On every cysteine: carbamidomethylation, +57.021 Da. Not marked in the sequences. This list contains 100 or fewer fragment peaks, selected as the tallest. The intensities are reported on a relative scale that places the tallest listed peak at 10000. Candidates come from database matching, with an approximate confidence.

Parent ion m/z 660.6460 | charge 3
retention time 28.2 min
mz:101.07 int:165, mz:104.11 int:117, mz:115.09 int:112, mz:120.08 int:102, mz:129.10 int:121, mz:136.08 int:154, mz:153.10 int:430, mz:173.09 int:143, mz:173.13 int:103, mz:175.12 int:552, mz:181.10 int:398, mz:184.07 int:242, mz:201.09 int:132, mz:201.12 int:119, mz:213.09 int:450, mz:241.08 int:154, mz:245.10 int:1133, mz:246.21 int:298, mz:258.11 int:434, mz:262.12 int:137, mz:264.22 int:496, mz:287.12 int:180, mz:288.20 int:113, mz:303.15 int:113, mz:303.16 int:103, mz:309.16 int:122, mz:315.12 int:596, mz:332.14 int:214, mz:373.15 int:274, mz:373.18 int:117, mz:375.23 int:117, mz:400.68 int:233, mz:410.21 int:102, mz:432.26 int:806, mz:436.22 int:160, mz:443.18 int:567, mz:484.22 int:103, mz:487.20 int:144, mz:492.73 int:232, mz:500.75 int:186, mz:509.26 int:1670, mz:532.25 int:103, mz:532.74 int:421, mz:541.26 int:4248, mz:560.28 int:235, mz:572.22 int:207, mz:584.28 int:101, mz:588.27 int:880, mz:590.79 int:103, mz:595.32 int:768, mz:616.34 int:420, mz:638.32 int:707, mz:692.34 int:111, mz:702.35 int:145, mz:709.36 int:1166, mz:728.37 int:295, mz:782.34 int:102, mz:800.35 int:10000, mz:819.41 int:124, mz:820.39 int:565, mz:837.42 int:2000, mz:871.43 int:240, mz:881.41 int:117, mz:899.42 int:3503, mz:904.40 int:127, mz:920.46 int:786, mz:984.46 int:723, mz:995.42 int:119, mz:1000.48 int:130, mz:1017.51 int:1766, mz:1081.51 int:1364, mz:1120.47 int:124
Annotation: {"imm(Q)": 101.07, "imm(Y)": 136.08, "internal SL-CO": 173.13, "y1": 175.12, "internal SL": 201.12, "internal PD": 213.09, "internal PM(ox)": 245.10, "y2": 288.20, "internal PM(ox)Q": 373.15, "b3": 373.18, "y3": 375.23, "b8 2+": 400.68, "y7-H2O 2+": 410.21, "y4": 432.26, "y8-NH3 2+": 484.22, "internal PM(ox)QN": 487.20, "y8 2+": 492.73, "y9-CH4SO 2+": 509.26, "y9-H2O 2+": 532.25, "y9-NH3 2+": 532.74, "y9 2+": 541.26, "a6": 560.28, "b6": 588.27, "y10 2+": 590.79, "y5": 595.32, "y6-NH3": 692.34, "y6": 709.36, "b8-H2O": 782.34, "b8": 800.35, "y7-H2O": 819.41, "y7-NH3": 820.39, "y7": 837.42, "a9": 871.43, "b9-H2O": 881.41, "b9": 899.42, "y8-CH4SO": 920.46, "y8": 984.46, "y9-CH4SO": 1017.51, "y9": 1081.51}
Best match: SERGSAPDVPM(ox)QNYGSLR - 99%
Calculated monoisotopic mass: 1978.9167 Da
Precursor error: -0.3 ppm
Explained intensity: 82%
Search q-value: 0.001
Order not fixed by the main ion series: S1-R3, G4-A6, P7-D8

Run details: Digestion enzyme: trypsin. Fragmentation was done with HCD.